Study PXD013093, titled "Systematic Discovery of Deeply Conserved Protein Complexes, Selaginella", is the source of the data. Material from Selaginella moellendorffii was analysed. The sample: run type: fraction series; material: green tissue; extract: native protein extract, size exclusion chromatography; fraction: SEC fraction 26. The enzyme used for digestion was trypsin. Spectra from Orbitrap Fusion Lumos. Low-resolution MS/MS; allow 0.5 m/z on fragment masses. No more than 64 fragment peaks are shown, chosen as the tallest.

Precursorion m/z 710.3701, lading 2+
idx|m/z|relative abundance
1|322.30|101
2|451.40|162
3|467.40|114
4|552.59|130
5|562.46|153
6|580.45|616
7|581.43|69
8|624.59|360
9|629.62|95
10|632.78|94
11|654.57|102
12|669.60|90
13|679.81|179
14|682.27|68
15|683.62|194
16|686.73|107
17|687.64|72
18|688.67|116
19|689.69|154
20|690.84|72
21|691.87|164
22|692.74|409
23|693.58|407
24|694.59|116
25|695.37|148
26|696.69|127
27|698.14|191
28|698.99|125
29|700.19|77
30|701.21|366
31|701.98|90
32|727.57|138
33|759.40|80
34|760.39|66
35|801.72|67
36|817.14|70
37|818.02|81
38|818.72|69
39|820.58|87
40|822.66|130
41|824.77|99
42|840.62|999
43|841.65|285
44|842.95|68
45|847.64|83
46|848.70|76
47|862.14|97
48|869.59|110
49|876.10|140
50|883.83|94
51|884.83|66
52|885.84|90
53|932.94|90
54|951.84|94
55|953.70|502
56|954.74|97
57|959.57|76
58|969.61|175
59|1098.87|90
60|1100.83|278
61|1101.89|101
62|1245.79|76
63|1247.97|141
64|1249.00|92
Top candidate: TAFFIFLEEFR (high)
Mods: none; Molecular formula: C71H98N14O17; Calculated monoisotopic mass: 1418.7234 Da; Matched intensity: 47%; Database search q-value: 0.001; Measured neutral mass: 1418.726 Da
Marked peaks:
840.62 → y6
580.45 → y4 or b5
953.70 → y7
701.21 → precursor-18^2
624.59 → y9^2
841.65 → y6 M+1
1100.83 → y8
969.61 → b8
451.40 → y3
562.46 → b5-18 or y4-18
727.57 → b6
822.66 → b7-18
467.40 → b4
1101.89 → y8 M+1
322.30 → y2
954.74 → y7 M+1
1098.87 → b9
1245.79 → b10